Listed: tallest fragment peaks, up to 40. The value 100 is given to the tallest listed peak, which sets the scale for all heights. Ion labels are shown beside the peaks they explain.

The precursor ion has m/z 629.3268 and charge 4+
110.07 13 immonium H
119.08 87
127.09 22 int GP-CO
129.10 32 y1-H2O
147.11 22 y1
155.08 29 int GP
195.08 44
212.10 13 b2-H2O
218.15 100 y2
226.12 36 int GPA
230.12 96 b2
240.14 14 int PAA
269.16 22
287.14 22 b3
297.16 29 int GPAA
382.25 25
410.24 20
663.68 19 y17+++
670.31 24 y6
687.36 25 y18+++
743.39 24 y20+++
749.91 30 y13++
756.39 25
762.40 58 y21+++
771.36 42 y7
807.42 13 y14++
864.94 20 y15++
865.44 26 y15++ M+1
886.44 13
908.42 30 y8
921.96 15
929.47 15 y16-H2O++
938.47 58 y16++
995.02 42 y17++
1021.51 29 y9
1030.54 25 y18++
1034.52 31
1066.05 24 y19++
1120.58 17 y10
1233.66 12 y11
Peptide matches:
- TQGPAALFDDHKLVLHTSSYDAK (very strong)
Mods: none | Matched intensity: 77% | Backbone bonds with an ion: 17 of 22 | Protein match: Protein-arginine deiminase type-3 (PADI3, Q9ULW8) | Species: Homo sapiens | Measured neutral mass: 2513.278 Da

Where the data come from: Source organism: Homo sapiens. Digested with trypsin. The fragments were produced by HCD.